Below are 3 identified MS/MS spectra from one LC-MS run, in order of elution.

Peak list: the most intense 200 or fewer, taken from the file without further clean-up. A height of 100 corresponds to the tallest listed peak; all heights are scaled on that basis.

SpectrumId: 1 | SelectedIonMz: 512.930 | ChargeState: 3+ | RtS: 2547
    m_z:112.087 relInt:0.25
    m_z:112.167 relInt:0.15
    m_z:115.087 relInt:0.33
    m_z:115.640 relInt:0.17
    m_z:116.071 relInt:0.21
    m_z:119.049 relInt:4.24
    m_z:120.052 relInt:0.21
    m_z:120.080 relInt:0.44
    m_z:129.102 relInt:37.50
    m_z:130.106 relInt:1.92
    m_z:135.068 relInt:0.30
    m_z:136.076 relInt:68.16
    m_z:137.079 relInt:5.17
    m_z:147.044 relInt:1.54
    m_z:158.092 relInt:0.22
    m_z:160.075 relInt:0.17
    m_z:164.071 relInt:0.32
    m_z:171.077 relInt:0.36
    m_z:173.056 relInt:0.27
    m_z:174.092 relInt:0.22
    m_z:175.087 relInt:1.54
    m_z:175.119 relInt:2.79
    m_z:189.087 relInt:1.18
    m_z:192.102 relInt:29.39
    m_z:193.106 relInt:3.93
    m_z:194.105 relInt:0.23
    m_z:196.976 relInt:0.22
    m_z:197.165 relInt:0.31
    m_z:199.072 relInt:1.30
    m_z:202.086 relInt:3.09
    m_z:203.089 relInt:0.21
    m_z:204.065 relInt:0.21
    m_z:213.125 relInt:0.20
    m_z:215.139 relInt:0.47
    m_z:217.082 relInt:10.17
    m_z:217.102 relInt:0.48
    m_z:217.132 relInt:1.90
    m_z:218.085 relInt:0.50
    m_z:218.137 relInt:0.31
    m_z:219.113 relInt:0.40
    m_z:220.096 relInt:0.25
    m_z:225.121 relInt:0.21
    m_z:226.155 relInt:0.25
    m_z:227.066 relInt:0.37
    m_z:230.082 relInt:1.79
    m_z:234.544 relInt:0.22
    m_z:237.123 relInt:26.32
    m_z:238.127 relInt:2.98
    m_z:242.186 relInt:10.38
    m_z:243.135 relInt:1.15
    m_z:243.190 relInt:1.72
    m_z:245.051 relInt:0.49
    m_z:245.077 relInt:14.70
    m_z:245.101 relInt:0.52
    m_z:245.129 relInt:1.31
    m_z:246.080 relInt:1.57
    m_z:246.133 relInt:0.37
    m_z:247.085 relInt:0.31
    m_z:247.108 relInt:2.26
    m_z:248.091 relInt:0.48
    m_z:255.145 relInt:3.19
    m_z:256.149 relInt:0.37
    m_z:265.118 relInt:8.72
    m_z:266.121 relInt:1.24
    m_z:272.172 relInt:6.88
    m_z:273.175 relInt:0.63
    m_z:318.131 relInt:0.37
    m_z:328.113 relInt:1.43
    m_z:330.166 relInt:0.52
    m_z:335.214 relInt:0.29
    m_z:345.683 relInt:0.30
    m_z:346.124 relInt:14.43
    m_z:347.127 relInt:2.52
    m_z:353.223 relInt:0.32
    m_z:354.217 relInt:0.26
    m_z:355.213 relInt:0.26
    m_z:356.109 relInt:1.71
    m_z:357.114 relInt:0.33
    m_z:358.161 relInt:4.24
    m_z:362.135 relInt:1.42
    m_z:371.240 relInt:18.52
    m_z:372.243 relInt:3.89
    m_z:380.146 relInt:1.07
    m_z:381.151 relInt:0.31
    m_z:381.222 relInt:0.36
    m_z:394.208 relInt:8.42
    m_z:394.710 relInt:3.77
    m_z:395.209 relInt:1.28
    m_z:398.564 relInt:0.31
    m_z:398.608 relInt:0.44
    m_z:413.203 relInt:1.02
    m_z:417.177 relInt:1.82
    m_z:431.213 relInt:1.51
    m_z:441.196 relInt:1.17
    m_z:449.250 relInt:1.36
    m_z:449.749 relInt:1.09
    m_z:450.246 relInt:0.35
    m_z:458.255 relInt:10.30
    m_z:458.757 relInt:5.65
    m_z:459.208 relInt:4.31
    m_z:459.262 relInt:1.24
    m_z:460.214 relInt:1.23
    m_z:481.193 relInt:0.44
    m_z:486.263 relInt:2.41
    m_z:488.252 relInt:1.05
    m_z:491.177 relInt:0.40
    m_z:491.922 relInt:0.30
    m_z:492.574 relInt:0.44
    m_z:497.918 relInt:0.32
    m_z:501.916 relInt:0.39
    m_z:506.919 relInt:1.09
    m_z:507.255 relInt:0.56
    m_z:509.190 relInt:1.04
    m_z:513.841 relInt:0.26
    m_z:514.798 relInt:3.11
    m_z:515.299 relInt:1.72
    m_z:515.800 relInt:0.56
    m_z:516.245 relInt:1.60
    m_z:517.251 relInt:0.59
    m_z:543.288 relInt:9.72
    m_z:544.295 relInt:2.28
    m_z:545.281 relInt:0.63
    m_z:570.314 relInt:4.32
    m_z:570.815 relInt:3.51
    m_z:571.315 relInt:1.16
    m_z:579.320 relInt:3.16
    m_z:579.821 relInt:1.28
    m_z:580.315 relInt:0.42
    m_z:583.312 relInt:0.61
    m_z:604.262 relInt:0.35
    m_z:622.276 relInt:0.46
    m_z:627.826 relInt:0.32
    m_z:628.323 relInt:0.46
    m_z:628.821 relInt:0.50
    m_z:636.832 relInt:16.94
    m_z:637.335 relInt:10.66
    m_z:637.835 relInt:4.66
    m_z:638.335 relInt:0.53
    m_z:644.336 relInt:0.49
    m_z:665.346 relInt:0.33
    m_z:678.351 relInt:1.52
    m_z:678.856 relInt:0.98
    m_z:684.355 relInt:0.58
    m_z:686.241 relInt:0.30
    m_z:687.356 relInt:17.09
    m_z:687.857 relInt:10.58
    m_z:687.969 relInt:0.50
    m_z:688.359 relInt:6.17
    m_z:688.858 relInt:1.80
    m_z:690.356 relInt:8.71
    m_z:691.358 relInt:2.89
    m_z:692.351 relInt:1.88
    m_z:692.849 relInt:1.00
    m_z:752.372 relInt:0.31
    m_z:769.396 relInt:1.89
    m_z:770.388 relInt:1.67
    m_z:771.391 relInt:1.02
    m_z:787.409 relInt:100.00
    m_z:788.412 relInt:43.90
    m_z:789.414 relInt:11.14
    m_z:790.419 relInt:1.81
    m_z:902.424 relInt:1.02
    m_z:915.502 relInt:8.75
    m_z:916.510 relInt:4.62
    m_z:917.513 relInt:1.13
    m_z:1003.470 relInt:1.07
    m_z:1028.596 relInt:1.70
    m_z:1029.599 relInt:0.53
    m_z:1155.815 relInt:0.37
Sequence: YTDQ[Deamidated]LKPFGDVPR (99%)
Interpreted peaks: y7 = 787.409, imm(Y) = 136.076, y7 13C = 788.412, a2 = 237.123, y3 = 371.240, y12(2+) = 687.356, y11(2+) = 636.832, internal DQ[Deamidated] = 245.077, internal TDQ[Deamidated] = 346.124, y7 13C2 = 789.414, y11(2+) 13C = 637.335, y12(2+) 13C = 687.857, internal LK = 242.186, y8(2+) = 458.255, internal TD = 217.082, y5 = 543.288, y8 = 915.502, b2 = 265.118, y6 = 690.356, y7(2+) = 394.208, y2 = 272.172, y12(2+) 13C2 = 688.359, y8(2+) 13C = 458.757, imm(Y) 13C = 137.079, y11(2+) 13C2 = 637.835, y8 13C = 916.510, y10-18(2+) = 570.314, internal TDQ[Deamidated]L = 459.208, internal DQ[Deamidated]L = 358.161, y3 13C = 372.243, y7(2+) 13C = 394.710, y10-18(2+) 13C = 570.815, y2-17 = 255.145, y10(2+) = 579.320, y9(2+) = 514.798, a2 13C = 238.127, y6 13C = 691.358, y1 = 175.119, internal TDQ[Deamidated] 13C = 347.127, y4 = 486.263, y5 13C = 544.295, b2-18 = 247.108, internal PF-28 = 217.132, y7-18 = 769.396, internal PFGD = 417.177, y7 13C3 = 790.419, y12(2+) 13C3 = 688.858, internal LK 13C = 243.190, y9(2+) 13C = 515.299, y9 = 1028.596, y7-17 = 770.388, internal PFGDV = 516.245, internal DQ[Deamidated] 13C = 246.080, y12-18(2+) = 678.351, internal TDQ[Deamidated]-18 = 328.113, b3-18 = 362.135, y8-18(2+) = 449.250, internal PF = 245.129, internal TD-18 = 199.072, y10(2+) 13C = 579.821, y7(2+) 13C2 = 395.209, y8(2+) 13C2 = 459.262, b2 13C = 266.121, internal TDQ[Deamidated]L 13C = 460.214, internal TD-28 = 189.087, y10-18(2+) 13C2 = 571.315, internal Q[Deamidated]L = 243.135, y8 13C2 = 917.513, y8-18(2+) 13C = 449.749, parent-18(3+) = 506.919, b3 = 380.146, b4 = 509.190, y7-17 13C = 771.391, y12-18(2+) 13C = 678.856, y2 13C = 273.175, internal PFGDV 13C = 517.251, parent-18(3+) 13C = 507.255, y9(2+) 13C2 = 515.800, y11(2+) 13C3 = 638.335, y9 13C = 1029.599, internal TD 13C = 218.085, y11-17(2+) 13C = 628.821, internal Q[Deamidated]L-28 = 215.139, b5 = 622.276, y11-17(2+) = 628.323, imm(F) = 120.080, a4 = 481.193, b4-18 = 491.177, internal PF 13C = 246.133, y2-17 13C = 256.149, b5-18 = 604.262, y11-18(2+) = 627.826, internal DQ[Deamidated] 13C2 = 247.085, internal PF-28 13C = 218.137, b3 13C = 381.151, y6(2+) = 345.683, internal GD = 173.056, y3-17 = 354.217, internal KP = 226.155, imm(R-17) = 112.087, y1-17 = 158.092

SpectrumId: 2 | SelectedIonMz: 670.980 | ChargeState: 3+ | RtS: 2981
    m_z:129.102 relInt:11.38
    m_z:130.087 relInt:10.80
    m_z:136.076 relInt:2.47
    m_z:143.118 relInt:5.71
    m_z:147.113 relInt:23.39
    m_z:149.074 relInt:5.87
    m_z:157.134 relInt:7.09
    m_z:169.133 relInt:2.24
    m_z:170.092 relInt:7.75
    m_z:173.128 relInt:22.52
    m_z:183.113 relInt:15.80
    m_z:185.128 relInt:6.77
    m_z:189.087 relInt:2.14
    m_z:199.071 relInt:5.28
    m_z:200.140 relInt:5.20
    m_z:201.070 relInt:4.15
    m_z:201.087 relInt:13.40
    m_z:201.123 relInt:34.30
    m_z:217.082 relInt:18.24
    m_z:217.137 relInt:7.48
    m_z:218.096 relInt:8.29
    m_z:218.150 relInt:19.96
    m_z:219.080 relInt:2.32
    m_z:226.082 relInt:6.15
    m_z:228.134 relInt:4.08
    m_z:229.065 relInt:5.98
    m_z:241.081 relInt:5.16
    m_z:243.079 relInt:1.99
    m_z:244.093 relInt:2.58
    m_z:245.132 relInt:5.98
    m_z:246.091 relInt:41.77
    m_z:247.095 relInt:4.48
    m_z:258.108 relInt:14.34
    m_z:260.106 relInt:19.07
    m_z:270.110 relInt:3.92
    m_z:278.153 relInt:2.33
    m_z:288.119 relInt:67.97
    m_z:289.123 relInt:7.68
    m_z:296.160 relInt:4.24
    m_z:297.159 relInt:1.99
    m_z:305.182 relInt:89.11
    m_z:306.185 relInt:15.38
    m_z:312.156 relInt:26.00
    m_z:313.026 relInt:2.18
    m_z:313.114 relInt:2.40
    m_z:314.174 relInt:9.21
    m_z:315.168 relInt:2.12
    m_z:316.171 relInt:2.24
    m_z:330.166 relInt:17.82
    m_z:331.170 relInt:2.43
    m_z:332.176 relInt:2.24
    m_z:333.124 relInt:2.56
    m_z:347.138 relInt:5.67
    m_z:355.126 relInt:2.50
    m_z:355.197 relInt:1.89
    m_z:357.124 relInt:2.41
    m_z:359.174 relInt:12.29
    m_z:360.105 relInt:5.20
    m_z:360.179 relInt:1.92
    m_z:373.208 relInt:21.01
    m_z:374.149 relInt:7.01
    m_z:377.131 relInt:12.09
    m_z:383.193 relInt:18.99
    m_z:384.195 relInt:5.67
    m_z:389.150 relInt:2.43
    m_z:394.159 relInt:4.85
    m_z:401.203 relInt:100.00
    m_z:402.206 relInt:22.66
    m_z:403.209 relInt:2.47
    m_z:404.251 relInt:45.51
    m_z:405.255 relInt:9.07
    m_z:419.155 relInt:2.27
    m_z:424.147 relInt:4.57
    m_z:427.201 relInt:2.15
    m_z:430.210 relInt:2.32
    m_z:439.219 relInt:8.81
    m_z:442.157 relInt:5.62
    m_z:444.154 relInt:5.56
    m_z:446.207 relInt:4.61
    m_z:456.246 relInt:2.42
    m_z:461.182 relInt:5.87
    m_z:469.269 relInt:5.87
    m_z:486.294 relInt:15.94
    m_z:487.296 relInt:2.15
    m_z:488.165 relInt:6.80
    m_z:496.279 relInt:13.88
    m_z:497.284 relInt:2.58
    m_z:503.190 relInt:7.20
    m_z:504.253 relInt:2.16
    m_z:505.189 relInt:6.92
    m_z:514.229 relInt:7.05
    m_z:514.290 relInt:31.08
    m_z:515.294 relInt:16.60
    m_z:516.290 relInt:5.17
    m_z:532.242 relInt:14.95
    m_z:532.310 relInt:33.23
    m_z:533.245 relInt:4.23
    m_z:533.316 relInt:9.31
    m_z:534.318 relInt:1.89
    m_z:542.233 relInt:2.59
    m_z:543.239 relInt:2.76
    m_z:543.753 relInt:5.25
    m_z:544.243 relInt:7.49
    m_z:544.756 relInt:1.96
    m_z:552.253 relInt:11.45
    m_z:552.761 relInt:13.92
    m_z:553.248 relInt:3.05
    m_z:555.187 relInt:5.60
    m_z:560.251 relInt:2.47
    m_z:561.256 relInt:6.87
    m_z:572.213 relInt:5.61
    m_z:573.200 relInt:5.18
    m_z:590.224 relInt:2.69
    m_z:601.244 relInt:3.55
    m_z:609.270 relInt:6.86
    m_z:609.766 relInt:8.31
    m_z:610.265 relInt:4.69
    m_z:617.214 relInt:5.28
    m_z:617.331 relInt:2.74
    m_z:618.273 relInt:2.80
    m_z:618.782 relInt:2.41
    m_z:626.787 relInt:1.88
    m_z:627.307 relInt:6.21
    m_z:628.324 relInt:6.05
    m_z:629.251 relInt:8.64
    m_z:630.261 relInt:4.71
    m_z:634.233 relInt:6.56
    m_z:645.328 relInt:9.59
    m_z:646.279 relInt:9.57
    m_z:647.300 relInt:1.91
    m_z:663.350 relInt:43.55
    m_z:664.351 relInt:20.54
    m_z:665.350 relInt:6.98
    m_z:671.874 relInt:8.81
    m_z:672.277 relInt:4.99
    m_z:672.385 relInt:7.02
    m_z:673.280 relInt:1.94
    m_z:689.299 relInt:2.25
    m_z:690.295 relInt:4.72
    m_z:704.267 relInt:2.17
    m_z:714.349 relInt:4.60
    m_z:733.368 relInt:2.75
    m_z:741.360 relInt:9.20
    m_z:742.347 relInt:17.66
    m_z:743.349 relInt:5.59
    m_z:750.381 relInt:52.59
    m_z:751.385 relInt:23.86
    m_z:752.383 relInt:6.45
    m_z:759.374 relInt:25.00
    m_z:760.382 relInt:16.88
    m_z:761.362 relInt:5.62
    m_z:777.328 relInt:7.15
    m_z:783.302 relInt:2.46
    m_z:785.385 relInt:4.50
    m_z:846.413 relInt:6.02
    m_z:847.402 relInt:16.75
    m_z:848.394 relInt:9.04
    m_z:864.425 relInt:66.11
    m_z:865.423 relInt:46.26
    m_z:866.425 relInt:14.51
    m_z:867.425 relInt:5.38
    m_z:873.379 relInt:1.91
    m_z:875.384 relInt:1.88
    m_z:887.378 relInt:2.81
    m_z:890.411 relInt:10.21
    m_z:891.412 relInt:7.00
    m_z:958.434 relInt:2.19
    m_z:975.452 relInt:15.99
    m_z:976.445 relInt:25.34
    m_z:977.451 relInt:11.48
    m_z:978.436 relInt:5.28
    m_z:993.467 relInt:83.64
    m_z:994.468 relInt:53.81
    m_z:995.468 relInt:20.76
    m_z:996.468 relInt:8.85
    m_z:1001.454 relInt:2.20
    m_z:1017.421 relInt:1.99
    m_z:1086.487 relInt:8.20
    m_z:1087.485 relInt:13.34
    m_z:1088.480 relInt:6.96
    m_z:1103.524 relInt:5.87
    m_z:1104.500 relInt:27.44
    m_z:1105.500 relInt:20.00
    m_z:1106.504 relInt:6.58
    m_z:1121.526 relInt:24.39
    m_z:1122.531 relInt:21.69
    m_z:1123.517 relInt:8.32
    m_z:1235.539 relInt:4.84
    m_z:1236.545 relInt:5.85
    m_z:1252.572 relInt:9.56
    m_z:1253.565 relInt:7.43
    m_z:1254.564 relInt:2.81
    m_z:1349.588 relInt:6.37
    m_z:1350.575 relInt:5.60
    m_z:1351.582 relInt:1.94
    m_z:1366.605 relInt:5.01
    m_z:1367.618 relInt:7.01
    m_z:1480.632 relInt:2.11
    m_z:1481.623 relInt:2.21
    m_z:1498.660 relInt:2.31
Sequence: ISEAIMNMQENSMQVSAK (99%)
Interpreted peaks: b4 = 401.203, y3 = 305.182, y9 = 993.467, internal SEA = 288.119, y8 = 864.425, y9 13C = 994.468, y7 = 750.381, y8 13C = 865.423, y4 = 404.251, y6 = 663.350, internal MN = 246.091, b2 = 201.123, y5 = 532.310, b5 = 514.290, y10-17 = 1104.500, b3-18 = 312.156, y9-17 = 976.445, b7 = 759.374, y10 = 1121.526, y7 13C = 751.385, y1 = 147.113, b4 13C = 402.206, a2 = 173.128, y10 13C = 1122.531, a4 = 373.208, y9 13C2 = 995.468, y6 13C = 664.351, y10-17 13C = 1105.500, y2 = 218.150, internal MQ = 260.106, b4-18 = 383.193, internal SE = 217.082, b3 = 330.166, b7-17 = 742.347, b7 13C = 760.382, y8-17 = 847.402, b5 13C = 515.294, y9-18 = 975.452, a5 = 486.294, b2-18 = 183.113, y3 13C = 306.185, y8 13C2 = 866.425, internal QE = 258.108, b5-18 = 496.279, internal EA = 201.087, internal IMN = 359.174, internal MNM = 377.131, y9-17 13C = 977.451, y1-18 = 129.102, y1-17 = 130.087, b8 = 890.411, b6 = 645.328, y11 = 1252.572, y5 13C = 533.316, b7-18 = 741.360, y4 13C = 405.255, y9 13C3 = 996.468, internal MN-28 = 218.096, internal SEA 13C = 289.123, internal IM-28 = 217.137, y11 13C = 1253.565, internal NMQE = 503.190, internal AI-28 = 157.134, internal NMQ = 374.149, y12 13C = 1367.618, b8 13C = 891.412, y6 13C2 = 665.350, internal MNMQ = 505.189, internal AI = 185.128, y10-17 13C2 = 1106.504, y7 13C2 = 752.383, y12-17 = 1349.588, internal EN-18 = 226.082, y8-18 = 846.413, internal IM = 245.132, internal NSMQ = 461.182, y10-18 = 1103.524, y11-17 13C = 1236.545, internal SMQ = 347.138, b4-18 13C = 384.195, b7-17 13C = 743.349, y8 13C3 = 867.425, internal SE-18 = 199.071, y2-18 = 200.140, y12 = 1366.605, y11-17 = 1235.539, internal SMQV = 446.207, internal MN 13C = 247.095, internal SM-18 = 201.070, internal QV = 228.134, internal SEA-18 = 270.110, y11 13C2 = 1254.564, y11-17(2+) = 618.273, a6 = 617.331, b5-18 13C = 497.284, internal EN = 244.093, internal NSM = 333.124, b4 13C2 = 403.209, internal MQE = 389.150, b3 13C = 331.170, internal AIMN = 430.210, internal SM = 219.080, internal AIM = 316.171, a5 13C = 487.296, internal SE-28 = 189.087, internal QVS = 315.168, y13-17 = 1480.632, internal IMN 13C = 360.179, b8-17 = 873.379, y5 13C2 = 534.318, y11(2+) = 626.787

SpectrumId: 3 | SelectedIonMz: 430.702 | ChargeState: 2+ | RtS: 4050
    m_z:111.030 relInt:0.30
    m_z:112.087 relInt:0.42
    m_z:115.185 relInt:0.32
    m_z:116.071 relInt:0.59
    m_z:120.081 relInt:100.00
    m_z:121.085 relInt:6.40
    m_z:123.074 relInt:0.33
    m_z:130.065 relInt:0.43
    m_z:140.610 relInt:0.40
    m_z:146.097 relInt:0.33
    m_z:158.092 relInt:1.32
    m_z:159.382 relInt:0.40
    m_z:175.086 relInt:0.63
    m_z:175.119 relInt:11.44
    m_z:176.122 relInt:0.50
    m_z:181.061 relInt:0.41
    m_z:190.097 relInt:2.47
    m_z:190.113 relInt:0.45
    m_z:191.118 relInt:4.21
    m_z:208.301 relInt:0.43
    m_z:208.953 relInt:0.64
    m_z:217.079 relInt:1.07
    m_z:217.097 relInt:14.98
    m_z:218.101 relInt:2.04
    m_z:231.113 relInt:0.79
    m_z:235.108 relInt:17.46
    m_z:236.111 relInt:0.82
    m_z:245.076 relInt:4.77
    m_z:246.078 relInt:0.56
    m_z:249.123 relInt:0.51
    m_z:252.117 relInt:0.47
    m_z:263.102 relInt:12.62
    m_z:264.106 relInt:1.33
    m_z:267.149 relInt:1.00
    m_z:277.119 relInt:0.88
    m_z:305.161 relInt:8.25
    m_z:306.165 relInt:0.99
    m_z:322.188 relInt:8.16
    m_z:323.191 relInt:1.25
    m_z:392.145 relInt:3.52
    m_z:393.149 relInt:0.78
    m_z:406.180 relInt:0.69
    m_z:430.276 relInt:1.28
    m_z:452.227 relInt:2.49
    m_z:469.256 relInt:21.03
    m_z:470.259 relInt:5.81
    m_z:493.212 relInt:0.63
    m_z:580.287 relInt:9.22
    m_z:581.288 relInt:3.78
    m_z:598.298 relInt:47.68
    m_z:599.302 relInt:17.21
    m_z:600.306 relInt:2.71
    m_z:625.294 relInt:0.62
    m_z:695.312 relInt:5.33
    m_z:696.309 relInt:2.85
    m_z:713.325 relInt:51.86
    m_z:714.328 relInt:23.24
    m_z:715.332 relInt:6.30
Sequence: FDEFFR (99%)
Interpreted peaks: imm(F) = 120.081, y5 = 713.325, y4 = 598.298, y5 13C = 714.328, y3 = 469.256, a2 = 235.108, y4 13C = 599.302, b2 = 263.102, y1 = 175.119, y4-18 = 580.287, y2-17 = 305.161, y2 = 322.188, imm(F) 13C = 121.085, y5 13C2 = 715.332, y3 13C = 470.259, y5-18 = 695.312, internal DE = 245.076, y4-18 13C = 581.288, b3 = 392.145, y5-18 13C = 696.309, y4 13C2 = 600.306, y3-17 = 452.227, b2 13C = 264.106, y1-17 = 158.092, y2 13C = 323.191, y2-17 13C = 306.165, internal EF = 277.119, a2 13C = 236.111, b3 13C = 393.149, internal DE 13C = 246.078, internal EF-28 = 249.123, y1 13C = 176.122, imm(R-17) = 112.087

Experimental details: Sample species: Homo sapiens. Proteolysis was carried out with trypsin. Tandem mass spectra were obtained by HCD.